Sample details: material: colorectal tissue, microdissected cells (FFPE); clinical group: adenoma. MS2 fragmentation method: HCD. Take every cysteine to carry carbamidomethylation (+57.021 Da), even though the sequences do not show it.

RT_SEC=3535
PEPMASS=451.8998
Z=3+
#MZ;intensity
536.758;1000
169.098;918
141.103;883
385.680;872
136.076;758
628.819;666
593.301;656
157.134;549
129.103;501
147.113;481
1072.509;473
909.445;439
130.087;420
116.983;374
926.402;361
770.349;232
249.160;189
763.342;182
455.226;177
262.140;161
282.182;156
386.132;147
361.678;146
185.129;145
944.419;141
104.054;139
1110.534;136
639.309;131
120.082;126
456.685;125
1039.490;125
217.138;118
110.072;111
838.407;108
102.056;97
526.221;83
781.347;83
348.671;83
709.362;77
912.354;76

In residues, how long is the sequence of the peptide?
The peptide is 12 residues long.

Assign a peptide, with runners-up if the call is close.
PAIYAERAGYDK
Confidence in the match: near certain, 99%

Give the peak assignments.
102.056: imm. E; 129.103: y1-H2O; 130.087: y1-NH3; 136.076: imm. Y; 141.103: a2; 147.113: y1; 157.134: int(AI-CO); 169.098: b2; 185.129: int(AI); 262.140: y2; 282.182: b3; 455.226: y8++; 536.758: y9++; 593.301: y10++; 628.819: y11++; 709.362: y6; 838.407: y7; 909.445: y8; 1072.509: y9